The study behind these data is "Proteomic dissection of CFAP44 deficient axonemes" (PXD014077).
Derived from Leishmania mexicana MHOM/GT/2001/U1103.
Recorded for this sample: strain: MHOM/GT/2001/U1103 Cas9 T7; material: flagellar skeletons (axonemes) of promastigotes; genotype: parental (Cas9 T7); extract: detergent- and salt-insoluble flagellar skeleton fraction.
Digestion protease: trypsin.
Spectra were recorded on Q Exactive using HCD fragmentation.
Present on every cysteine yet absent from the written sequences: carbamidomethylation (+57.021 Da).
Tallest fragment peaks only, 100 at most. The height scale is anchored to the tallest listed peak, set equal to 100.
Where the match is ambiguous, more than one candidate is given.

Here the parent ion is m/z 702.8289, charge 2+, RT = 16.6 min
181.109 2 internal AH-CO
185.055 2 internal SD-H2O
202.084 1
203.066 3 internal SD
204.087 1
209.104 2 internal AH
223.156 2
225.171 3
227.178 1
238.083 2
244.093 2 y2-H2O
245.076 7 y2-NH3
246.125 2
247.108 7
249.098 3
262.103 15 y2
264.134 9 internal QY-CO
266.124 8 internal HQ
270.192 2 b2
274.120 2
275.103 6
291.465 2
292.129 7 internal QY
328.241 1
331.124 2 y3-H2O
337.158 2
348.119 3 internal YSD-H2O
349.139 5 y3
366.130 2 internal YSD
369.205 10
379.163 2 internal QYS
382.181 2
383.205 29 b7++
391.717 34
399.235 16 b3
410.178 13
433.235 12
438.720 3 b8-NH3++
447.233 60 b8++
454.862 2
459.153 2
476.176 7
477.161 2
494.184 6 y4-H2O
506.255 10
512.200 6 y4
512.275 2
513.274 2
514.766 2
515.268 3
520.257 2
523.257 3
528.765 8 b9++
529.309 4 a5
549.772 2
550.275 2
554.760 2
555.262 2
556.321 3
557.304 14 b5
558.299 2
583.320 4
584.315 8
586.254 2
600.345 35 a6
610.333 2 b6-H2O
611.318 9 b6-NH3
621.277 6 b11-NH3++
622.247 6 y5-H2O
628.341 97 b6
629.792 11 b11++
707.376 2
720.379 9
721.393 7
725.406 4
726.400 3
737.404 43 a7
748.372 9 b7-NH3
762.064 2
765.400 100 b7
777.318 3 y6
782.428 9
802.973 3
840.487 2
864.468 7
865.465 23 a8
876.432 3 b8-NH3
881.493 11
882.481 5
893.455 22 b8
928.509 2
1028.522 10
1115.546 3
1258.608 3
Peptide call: RLEGTAHQYSDQ
Probability correct: 0.99
Other contenders: none found
Calculated mass: 1403.6430 Da | Mass error: +0.2 ppm | Bond coverage: 9 of 11 | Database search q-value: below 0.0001 | Precursor neutral mass: 1403.643 Da | Residues whose order the peaks leave open: R1-L2, G4-T5